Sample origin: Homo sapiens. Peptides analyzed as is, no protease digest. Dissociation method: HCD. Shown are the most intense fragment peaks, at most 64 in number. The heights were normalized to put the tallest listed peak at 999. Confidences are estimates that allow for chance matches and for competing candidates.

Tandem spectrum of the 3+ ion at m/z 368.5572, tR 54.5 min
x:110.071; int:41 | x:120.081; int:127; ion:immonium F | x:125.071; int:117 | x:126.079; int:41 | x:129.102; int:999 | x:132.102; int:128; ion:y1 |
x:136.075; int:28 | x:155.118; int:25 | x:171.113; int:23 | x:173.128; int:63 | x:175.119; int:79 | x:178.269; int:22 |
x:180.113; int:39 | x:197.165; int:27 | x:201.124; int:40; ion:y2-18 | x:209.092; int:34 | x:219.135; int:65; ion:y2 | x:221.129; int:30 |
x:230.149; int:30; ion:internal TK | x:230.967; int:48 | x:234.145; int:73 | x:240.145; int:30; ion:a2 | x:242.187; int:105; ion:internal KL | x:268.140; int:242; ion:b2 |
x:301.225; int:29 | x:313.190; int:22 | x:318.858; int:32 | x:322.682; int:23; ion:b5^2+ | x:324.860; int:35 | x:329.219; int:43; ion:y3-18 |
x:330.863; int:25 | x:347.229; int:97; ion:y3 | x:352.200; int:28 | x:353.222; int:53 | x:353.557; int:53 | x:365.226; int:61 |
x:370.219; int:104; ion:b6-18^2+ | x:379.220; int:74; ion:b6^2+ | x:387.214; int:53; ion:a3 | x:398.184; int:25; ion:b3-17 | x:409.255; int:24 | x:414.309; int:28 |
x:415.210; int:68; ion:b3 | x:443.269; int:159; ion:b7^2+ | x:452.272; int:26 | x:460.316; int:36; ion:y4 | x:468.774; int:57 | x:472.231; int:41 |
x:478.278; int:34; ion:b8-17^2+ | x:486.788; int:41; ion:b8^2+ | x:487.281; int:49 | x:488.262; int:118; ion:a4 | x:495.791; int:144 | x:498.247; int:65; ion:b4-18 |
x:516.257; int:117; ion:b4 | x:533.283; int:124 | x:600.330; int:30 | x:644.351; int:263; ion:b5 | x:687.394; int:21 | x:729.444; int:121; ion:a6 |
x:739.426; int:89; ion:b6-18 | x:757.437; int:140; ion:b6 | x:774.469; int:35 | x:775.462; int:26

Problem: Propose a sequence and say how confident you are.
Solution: [-17.0265]-QRFTKLKSL 0.99

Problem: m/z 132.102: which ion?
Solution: What appears at m/z 132.102 is y1, namely the last residue (L), charge 1+.

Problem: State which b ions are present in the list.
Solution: b2, b3, b4, b5, b6, b7 and b8.